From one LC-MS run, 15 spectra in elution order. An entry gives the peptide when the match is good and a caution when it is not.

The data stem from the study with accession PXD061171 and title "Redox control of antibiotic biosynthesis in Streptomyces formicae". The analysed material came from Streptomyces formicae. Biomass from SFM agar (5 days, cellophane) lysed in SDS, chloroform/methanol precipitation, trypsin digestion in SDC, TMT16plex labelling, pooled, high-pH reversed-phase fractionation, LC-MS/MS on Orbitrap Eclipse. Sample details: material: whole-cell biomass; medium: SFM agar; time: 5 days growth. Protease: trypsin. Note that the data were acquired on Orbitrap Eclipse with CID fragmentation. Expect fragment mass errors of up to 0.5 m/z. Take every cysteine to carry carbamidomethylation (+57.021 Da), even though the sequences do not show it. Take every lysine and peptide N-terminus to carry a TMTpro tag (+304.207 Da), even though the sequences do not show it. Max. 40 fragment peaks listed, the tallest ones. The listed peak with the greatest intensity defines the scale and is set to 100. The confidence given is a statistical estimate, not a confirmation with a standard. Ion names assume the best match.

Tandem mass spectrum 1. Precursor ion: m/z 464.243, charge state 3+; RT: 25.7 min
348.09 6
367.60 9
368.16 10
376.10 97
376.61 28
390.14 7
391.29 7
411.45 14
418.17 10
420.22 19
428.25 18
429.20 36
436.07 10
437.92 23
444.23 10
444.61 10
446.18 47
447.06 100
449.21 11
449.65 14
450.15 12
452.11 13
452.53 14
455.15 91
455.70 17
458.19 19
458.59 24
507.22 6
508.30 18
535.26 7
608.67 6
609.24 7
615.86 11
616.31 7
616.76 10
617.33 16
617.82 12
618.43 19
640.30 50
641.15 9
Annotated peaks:
428.25 y3
376.10 y6^2
640.30 b3
608.67 b8^2
507.22 b2-H2O
641.15 b3 M+1
Leading candidate: YGDGHERPR
Certainty: toss-up, 40%
Neutral mass: 1389.707 Da

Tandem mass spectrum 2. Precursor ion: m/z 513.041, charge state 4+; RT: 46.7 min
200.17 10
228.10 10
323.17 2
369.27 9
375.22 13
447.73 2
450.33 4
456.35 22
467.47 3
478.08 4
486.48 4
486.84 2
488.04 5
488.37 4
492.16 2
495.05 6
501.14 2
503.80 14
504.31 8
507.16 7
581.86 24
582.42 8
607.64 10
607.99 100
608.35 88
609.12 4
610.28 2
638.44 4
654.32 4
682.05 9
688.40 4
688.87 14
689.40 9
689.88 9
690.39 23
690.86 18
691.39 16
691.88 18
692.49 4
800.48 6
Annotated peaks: no ion series assigned
Leading candidate: unassigned
Neutral mass: 2048.135 Da

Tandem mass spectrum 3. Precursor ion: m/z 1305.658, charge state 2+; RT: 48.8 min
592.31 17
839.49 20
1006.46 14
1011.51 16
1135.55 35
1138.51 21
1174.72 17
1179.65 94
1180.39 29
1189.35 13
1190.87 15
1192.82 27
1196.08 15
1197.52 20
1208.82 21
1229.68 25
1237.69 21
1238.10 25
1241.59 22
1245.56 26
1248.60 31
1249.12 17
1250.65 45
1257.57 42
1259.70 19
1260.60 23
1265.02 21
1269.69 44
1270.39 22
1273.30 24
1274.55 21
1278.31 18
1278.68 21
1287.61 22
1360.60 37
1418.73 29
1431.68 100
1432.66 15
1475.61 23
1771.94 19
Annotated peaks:
839.49 y5
1011.51 y7
1179.65 y9
1250.65 y10
1418.73 y12
1475.61 y13
592.31 b3
1006.46 b7
1135.55 b8
1360.60 b11
1431.68 b12
1771.94 b16
1432.66 b12 M+1
Leading candidate: SAEPSTEEGPAAPAGDAESTK
Certainty: very likely, 90%
Modified residues: only the fixed ones; Formula: C97[13C]14H178N24[15N]4O43; Intensity explained: 43%; From protein: Protein GrpE (grpE, A0A291QC18); Protein positions: 30-50; Neutral mass: 2609.301 Da; Residues whose order the peaks leave open: S1-E3, P4-E7, P10-A11, P13-A14, G15-D16, A17-K21

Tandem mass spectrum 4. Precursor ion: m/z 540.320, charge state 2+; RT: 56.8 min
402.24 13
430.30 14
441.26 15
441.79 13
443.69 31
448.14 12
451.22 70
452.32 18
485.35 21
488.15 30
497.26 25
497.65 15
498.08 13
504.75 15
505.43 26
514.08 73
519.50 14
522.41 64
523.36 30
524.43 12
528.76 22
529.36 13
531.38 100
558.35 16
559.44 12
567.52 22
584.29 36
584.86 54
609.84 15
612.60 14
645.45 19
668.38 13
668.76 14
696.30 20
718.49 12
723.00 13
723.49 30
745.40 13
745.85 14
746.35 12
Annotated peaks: no ion series assigned
Leading candidate: none found
Neutral mass: 1078.625 Da

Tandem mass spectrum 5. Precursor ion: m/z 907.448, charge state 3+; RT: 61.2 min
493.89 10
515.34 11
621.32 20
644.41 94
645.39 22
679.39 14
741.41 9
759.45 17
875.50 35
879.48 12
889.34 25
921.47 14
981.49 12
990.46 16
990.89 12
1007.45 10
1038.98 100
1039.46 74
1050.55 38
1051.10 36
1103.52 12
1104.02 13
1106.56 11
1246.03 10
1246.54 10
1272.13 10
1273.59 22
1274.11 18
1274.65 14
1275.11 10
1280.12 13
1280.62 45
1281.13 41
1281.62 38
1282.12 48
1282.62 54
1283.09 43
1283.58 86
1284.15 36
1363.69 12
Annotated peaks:
515.34 y5
644.41 y6
759.45 y7
493.89 y9^2
679.39 y12^2
921.47 y18^2
1050.55 y20^2
621.32 b4
879.48 b6
1007.45 b8
1106.56 b9
1363.69 b12
981.49 b17^2
1038.98 b18^2
1103.52 b19^2
1273.59 b23^2
741.41 y7-H2O
645.39 y6 M+1
Leading candidate: GSGDEEGAVAGELEEARDEVVAAR
Certainty: very likely, 90%
Modified residues: only the fixed ones; Formula: C105[13C]7H183N31[15N]2O45; Intensity explained: 39%; From protein: Uncharacterized protein (KY5_1928c, A0A291Q612); Protein positions: 39-62; Neutral mass: 2719.322 Da; Residues whose order the peaks leave open: G1-D4, G7-A8, A10-E12, L13-E15, A16-R17, V20-A23

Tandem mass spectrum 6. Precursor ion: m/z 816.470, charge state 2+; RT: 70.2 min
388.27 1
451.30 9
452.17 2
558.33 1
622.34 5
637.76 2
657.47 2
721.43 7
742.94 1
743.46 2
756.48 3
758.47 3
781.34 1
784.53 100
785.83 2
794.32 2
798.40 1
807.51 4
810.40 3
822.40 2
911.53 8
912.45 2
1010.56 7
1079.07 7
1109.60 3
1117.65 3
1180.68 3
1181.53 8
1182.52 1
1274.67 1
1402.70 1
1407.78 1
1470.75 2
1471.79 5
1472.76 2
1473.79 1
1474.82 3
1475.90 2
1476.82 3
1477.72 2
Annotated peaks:
451.30 y1
810.40 y4
911.53 y5
1010.56 y6
1109.60 y7
1180.68 y8
622.34 b3
721.43 b4
822.40 b5
1181.53 b8
807.51 p-H2O^2
912.45 y5 M+1
1182.52 b8 M+1
Leading candidate: M[Oxidation]AVVTPFDK
Certainty: near certain, 99%
Modified residues: oxidation on M1; Formula: C62[13C]14H124N12[15N]4O20S; Intensity explained: 28%; From protein: Ribosome-recycling factor (frr, A0A291QH91); Protein positions: 64-72; Neutral mass: 1630.925 Da; Residues whose order the peaks leave open: P6-D8

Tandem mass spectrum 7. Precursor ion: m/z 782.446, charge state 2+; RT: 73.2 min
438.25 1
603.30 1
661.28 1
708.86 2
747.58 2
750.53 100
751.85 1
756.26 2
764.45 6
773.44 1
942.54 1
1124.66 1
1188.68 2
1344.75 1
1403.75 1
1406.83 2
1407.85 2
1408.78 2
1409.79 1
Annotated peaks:
764.45 b5
Leading candidate: AM[Oxidation]VAALLGSAPSR
Certainty: very likely, 90%
Modified residues: oxidation on M2; Formula: C61[13C]7H119N17[15N]2O20S; Intensity explained: 4%; From protein: UDP-N-acetylglucosamine 1-carboxyvinyltransferase (murA, A0A291Q9L6); Protein positions: 32-44; Neutral mass: 1562.877 Da; Residues whose order the peaks leave open: A1-A5, L6-R13

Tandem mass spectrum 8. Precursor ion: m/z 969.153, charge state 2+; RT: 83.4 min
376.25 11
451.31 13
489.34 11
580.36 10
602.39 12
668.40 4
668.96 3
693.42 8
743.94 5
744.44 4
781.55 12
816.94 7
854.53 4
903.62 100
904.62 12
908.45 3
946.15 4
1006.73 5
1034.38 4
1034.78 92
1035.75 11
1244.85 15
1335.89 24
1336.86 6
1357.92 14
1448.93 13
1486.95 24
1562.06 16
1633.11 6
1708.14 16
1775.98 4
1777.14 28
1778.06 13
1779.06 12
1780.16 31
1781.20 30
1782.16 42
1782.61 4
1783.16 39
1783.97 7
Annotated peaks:
451.31 y1
580.36 y2
693.42 y3
903.62 y5
1335.89 y6
668.40 y6^2
1448.93 y7
1562.06 y8
781.55 y8^2
376.25 b1
489.34 b2
602.39 b3
1034.78 b4
1244.85 b6
1357.92 b7
1486.95 b8
743.94 b8^2
1006.73 a4
904.62 y5 M+1
1035.75 b4 M+1
1336.86 y6 M+1
Leading candidate: ALLKPLLEK
Certainty: near certain, 99%
Modified residues: only the fixed ones; Formula: C73[13C]21H164N14[15N]6O21; Intensity explained: 62%; From protein: Putative hydrolase (KY5_4448, A0A291QD76); Protein positions: 86-94; Neutral mass: 1936.291 Da; Residues whose order the peaks leave open: P5-L6

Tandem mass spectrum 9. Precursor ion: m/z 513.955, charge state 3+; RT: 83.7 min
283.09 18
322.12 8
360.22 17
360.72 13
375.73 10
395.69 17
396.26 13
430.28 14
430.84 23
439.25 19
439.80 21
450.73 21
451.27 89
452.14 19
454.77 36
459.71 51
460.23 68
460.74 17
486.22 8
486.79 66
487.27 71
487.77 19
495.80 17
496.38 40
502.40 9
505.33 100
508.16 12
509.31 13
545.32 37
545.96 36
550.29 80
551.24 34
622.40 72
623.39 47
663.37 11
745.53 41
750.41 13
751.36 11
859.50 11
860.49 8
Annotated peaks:
322.12 y2
451.27 y3
550.29 y4
663.37 y5
750.41 y6
375.73 y6^2
460.23 y8^2
509.31 b2
622.40 b3
395.69 b5^2
439.25 b6^2
495.80 b7^2
545.32 b8^2
859.50 b6-H2O
430.28 b6-H2O^2
486.79 b7-H2O^2
508.16 p-H2O^3
452.14 y3 M+1
551.24 y4 M+1
Leading candidate: GFLPASLVEM[Oxidation]R
Certainty: near certain, 99%
Modified residues: oxidation on M10; Formula: C63[13C]7H115N15[15N]2O19S; Intensity explained: 50%; Neutral mass: 1538.843 Da; Residues whose order the peaks leave open: G1-F2, P4-A5, M10-R11

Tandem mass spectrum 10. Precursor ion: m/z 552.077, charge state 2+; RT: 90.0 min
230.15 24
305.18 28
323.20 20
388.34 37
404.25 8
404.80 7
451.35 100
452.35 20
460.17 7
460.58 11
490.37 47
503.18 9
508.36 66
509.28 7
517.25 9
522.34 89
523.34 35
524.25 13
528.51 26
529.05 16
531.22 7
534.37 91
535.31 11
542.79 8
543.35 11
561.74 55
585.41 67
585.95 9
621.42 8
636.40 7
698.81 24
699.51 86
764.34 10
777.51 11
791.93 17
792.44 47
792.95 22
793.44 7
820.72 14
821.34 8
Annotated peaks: no ion series assigned
Leading candidate: not identified
Neutral mass: 1102.139 Da

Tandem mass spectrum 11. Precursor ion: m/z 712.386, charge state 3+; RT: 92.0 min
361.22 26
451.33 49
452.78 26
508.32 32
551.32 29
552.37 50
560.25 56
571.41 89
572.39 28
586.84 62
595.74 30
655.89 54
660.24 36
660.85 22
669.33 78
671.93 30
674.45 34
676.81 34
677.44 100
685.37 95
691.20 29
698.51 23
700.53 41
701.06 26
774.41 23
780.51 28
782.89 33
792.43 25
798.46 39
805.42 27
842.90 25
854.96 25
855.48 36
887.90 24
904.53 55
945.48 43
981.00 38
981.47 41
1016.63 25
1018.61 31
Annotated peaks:
361.22 y2
571.41 y4
685.37 y5
798.46 y6
945.48 y7
1016.63 y8
674.45 b3
805.42 b4
904.53 b5
452.78 b5^2
1018.61 b6
560.25 b7^2
595.74 b8^2
669.33 b9^2
782.89 b11^2
887.90 b13^2
981.47 b14^2
780.51 y6-H2O
551.32 b7-H2O^2
586.84 b8-H2O^2
572.39 y4 M+1
Leading candidate: LQQMVNTAM[Oxidation]LNPLWR
Certainty: near certain, 99%
Modified residues: oxidation on M9; Formula: C88[13C]7H156N24[15N]2O25S2; Intensity explained: 56%; From protein: Uncharacterized protein (KY5_6407c, A0A291QJ05); Protein positions: 81-95; Neutral mass: 2134.136 Da; Residues whose order the peaks leave open: L1-Q3, P12-L13

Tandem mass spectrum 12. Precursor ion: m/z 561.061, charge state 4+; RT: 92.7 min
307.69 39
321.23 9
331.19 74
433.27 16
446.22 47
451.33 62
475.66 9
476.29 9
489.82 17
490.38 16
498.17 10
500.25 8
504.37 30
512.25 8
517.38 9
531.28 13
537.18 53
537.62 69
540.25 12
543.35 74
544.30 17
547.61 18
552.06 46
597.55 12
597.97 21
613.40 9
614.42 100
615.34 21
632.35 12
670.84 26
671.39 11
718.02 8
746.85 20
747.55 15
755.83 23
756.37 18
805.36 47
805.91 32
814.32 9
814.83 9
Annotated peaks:
451.33 y1
614.42 y2
307.69 y2^2
632.35 y8^2
540.25 b7^2
597.55 b8^2
670.84 b9^2
805.36 b12-H2O^2
433.27 y1-H2O or b5^2
814.32 y4 or b12^2
615.34 y2 M+1
Leading candidate: WLGGM[Oxidation]LTNFSTVYK
Certainty: very likely, 90%
Modified residues: oxidation on M5; Formula: C92[13C]14H163N19[15N]4O27S; Intensity explained: 34%; From protein: Small ribosomal subunit protein uS2 (rpsB, A0A291QG86); Protein positions: 96-109; Neutral mass: 2240.215 Da; Residues whose order the peaks leave open: W1-L6, S10-V12

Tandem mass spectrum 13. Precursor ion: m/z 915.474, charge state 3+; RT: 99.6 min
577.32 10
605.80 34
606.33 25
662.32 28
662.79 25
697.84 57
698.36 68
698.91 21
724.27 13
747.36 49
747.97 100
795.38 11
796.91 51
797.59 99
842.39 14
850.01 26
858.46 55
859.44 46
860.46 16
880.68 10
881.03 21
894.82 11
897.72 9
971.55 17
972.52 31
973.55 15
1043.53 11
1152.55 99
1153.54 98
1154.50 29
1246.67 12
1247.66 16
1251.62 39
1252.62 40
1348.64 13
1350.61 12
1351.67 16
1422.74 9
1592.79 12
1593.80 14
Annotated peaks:
724.27 y6
795.38 y7
1152.55 y10
1251.62 y11
1350.61 y12
605.80 b9^2
662.32 b10^2
698.36 b11^2
747.36 b12^2
1592.79 b13
796.91 b13^2 or y15^2
1593.80 b13 M+1
Leading candidate: SNLGM[Oxidation]AMQGLAVVPLFAGYDVDR
Certainty: likely, 70%
Competing matches: SNLGMAM[Oxidation]QGLAVVPLFAGYDVDR [long shot, 15%]
From protein: Proteasome subunit beta (prcB, A0A291Q4S4); Protein positions: 119-141; Neutral mass: 2743.400 Da

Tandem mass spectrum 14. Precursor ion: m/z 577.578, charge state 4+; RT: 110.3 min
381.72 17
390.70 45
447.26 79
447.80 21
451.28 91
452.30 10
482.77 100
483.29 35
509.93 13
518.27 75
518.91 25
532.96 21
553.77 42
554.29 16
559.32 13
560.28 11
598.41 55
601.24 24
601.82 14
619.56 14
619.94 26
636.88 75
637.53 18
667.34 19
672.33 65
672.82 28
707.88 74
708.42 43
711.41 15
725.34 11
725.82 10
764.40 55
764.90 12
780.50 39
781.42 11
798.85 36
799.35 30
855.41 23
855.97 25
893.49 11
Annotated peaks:
451.28 y1
598.41 y2
711.41 y3
601.24 y7^2
636.88 y8^2
672.33 y9^2
707.88 y10^2
764.40 y11^2
667.34 b3
780.50 b4
893.49 b5
518.27 b7^2
553.77 b8^2
725.34 b11^2
798.85 b12^2
855.41 b13^2
781.42 b4 M+1
Leading candidate: FNTLLAAADDLM[Oxidation]LFK
Certainty: near certain, 99%
Modified residues: oxidation on M12; Formula: C94[13C]14H173N19[15N]4O29S; Intensity explained: 53%; Neutral mass: 2306.283 Da; Residues whose order the peaks leave open: F1-T3, D9-L11

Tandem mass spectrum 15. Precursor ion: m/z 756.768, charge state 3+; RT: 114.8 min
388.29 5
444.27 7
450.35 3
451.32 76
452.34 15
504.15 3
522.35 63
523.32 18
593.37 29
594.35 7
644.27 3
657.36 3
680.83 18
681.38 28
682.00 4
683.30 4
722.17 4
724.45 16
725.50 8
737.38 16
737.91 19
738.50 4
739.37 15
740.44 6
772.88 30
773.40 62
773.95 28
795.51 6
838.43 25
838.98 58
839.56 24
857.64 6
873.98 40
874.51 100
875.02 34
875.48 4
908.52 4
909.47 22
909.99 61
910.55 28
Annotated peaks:
451.32 y1
522.35 y2
593.37 y3
724.45 y4
795.51 y5
908.52 y6
857.64 b6
680.83 b10^2
737.91 b11^2
773.40 b12^2
838.43 b13^2
873.98 b14^2
909.99 b15^2
452.34 y1 M+1
523.32 y2 M+1
594.35 y3 M+1
725.50 y4 M+1
Leading candidate: EGPVAVFEQVLAMAAK
Certainty: near certain, 99%
Modified residues: only the fixed ones; Formula: C91[13C]14H172N20[15N]4O28S; Intensity explained: 52%; Neutral mass: 2267.282 Da; Residues whose order the peaks leave open: E1-V6, F7-V10